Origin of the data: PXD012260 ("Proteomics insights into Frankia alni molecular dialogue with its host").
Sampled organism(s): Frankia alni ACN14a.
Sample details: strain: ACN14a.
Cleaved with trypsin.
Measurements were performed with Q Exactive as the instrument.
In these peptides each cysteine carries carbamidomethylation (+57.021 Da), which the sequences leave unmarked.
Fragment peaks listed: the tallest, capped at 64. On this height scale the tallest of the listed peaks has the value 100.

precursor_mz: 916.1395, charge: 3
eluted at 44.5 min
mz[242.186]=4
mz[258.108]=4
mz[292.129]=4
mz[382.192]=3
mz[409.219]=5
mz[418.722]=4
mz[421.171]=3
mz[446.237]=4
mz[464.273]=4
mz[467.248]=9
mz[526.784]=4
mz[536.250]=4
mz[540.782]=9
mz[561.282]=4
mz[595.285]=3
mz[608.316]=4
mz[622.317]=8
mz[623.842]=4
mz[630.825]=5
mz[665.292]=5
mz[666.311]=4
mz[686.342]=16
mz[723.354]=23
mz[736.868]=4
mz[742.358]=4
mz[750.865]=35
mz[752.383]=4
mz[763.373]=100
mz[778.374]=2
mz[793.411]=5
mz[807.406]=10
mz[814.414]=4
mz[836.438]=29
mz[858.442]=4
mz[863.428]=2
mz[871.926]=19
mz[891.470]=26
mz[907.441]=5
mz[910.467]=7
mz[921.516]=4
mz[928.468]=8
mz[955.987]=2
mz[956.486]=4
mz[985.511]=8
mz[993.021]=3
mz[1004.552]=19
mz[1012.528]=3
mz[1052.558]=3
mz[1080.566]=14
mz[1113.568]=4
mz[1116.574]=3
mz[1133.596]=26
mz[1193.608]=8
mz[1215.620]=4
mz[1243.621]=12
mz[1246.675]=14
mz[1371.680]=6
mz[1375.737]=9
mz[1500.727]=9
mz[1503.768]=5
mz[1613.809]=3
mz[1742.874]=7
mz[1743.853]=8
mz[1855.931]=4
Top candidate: GRLHGSDLPFYQEIELKPAGEYAR
Confidence in the match: confident, 99%
Competing matches: none found
Modified residues: none; Elemental formula: C124H188N34O37; Calculated mass: 2745.3875 Da; Error: +3.4 ppm; Matched intensity: 85%; Cleavages seen: 15 of 23; Protein match: Sporulation-control gene (Spo0M) (FRAAL4483, Q0RHA6); Protein's organism: Frankia alni; Neutral mass: 2745.397 Da; Order not fixed by the main ion series: G1-H4, S6-D7, P18-A19, G20-E21, Y22-R24
Peak labels: 242.186 [internal LK] | 258.108 [internal QE] | 292.129 [internal YQ] | 382.192 [y7++] | 409.219 [y3] | 418.722 [b8++] | 421.171 [internal YQE] | 446.237 [y8++] | 464.273 [b4] | 467.248 [b9++] | 536.250 [internal PFYQ] | 540.782 [b10++] | 595.285 [y5] | 622.317 [b11++] | 623.842 [y11++] | 665.292 [internal PFYQE] | 686.342 [b12++] | 723.354 [b7] | 742.358 [b13-NH3++] | 750.865 [b13++] | 763.373 [y7] | 778.374 [internal PFYQEI] | 807.406 [b14++] | 836.438 [b8] | 871.926 [b15++] | 891.470 [y8] | 910.467 [parent-NH3+++] | 928.468 [b16++] | 955.987 [y16++] | 956.486 [y16++ 13C] | 1004.552 [y9] | 1012.528 [y17++] | 1052.558 [a10] | 1080.566 [b10] | 1113.568 [y19++] | 1116.574 [y10-NH3] | 1133.596 [y10] | 1215.620 [a11] | 1243.621 [b11] | 1246.675 [y11] | 1371.680 [b12] | 1375.737 [y12] | 1500.727 [b13] | 1503.768 [y13] | 1613.809 [b14] | 1855.931 [b16]